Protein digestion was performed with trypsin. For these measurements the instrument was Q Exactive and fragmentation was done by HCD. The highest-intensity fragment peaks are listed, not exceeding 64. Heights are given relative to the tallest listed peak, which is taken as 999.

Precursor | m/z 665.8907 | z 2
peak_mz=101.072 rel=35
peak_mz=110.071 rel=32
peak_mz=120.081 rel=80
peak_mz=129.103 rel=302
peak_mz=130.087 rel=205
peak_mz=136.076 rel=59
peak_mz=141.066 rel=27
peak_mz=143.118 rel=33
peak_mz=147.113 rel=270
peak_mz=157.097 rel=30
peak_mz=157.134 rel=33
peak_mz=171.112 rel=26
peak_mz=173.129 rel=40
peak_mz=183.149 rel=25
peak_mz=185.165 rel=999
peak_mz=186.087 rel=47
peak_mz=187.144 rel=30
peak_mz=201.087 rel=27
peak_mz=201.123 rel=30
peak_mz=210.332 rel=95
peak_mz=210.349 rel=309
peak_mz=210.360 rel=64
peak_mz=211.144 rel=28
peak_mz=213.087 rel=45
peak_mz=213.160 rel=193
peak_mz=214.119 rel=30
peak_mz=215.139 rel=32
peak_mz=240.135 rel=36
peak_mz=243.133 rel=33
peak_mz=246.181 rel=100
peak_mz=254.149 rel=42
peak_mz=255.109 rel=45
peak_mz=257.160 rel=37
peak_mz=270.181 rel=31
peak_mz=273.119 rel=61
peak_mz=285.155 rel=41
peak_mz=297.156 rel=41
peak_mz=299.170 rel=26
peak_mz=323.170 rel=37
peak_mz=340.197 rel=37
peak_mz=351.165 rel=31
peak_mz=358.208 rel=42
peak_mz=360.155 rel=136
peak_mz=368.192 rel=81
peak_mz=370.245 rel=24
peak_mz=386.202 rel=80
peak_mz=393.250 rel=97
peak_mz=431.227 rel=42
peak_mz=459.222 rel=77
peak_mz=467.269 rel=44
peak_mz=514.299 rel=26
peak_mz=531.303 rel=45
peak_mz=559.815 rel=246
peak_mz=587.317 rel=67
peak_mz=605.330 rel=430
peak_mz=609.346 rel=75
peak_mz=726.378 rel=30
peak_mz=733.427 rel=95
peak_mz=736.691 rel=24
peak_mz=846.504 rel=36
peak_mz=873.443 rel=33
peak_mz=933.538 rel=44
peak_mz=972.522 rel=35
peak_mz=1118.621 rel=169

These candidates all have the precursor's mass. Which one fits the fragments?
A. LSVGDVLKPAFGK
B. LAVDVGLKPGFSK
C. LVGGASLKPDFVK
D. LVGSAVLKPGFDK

Option C: LVGGASLKPDFVK. Tally of matched b and y ions: 3 for A, 2 for B, 13 for C and 7 for D.

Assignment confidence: 99%
Ion assignments: imm F 120.081, y1-H2O 129.103, y1-NH3 130.087, y1 147.113, int(VG) 157.097, int(SL-CO) 173.129, a2 185.165, int(GGA) 186.087, int(SL) 201.123, int(PD) 213.087, b2 213.160, int(VGG) 214.119, y2 246.181, b3 270.181, int(GGAS) 273.119, int(VGGA) 285.155, y6-H2O 2+ 358.208, int(PDF) 360.155, y3 393.250, int(PDFV) 459.222, y10 2+ 531.303, y11 2+ 559.815, y5-H2O 587.317, y5 605.330, y12 2+ 609.346, y6 733.427, y7 846.504, y8 933.538, y11 1118.621